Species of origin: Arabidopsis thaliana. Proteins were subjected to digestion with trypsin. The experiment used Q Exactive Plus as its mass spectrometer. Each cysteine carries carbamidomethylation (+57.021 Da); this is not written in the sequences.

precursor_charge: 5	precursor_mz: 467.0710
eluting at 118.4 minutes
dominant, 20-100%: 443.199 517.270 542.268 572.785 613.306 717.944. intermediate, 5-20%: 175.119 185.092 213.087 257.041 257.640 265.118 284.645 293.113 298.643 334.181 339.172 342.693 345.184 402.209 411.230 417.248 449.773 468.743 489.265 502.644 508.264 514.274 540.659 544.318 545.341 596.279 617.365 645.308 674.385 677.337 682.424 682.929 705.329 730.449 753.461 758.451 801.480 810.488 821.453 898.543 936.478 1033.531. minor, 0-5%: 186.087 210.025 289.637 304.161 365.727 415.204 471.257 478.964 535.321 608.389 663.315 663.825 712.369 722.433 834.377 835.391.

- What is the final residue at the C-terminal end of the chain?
  Lysine, written K.

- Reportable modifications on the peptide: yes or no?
  No, none.

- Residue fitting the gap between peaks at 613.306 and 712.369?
  Between the peaks lies a gap of 99.063, matching valine (V), for which the residue mass is 99.068.

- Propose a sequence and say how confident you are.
  STRGPNVNAAVRPLPALKENVK, probability 99%

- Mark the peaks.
  b6-NH3++ 298.64
b3+ 345.18
y6++ 365.73
b4+ 402.21
y8++ 449.77
y4-H2O+ 471.26
y13+++ 478.96
y4+ 489.27
y14+++ 502.64
y15+++ 540.66
b6-NH3+ 596.28
b6+ 613.31
y5+ 617.37
y12++ 682.42
y12++ isotope 682.93
b7+ 712.37
y13++ 717.94
y6+ 730.45
y14++ 753.46
y7+ 801.48
y15++ 810.49
y8+ 898.54
Probably co-isolated: NRDGVYEPDFEKLER (4+), giving y1+ 175.12, y2+ 304.16, y3+ 417.25, b4+ 443.20, b5+ 542.27, y4+ 545.34, y5+ 674.39, b6+ 705.33, y6+ 821.45, b7+ 834.38, y7+ 936.48, y8+ 1033.53